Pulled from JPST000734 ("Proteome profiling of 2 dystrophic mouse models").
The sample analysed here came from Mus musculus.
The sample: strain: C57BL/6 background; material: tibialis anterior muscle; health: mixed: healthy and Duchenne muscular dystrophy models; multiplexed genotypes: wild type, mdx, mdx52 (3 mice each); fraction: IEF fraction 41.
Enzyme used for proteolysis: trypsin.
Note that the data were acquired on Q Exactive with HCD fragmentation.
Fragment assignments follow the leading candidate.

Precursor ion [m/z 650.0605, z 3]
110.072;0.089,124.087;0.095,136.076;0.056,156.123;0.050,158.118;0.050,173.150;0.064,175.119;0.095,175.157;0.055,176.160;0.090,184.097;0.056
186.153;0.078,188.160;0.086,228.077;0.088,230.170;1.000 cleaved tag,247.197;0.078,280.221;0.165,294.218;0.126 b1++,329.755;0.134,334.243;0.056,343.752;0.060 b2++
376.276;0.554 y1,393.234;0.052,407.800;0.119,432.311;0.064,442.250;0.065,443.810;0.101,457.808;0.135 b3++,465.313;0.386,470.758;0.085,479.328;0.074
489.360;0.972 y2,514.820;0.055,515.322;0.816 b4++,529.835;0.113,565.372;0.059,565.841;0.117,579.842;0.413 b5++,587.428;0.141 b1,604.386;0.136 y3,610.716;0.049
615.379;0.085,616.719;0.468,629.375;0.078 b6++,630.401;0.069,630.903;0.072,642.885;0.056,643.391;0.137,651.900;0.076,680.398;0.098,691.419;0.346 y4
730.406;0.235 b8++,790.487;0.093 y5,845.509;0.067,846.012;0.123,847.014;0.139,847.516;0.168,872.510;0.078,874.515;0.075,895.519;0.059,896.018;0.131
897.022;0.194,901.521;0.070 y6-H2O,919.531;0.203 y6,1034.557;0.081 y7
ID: [TMT6plex]-K[TMT6plex]VK[Succinyl]DEVSDLK[TMT6plex]
Reliability: fairly high, 90%
Cleavages seen: 9 of 9
Protein: Nebulin (Neb, A0A571BF58)
Location: 6261-6270
Organism: Mus musculus
Observed mass: 1947.160 Da
Residues the ladder does not order: none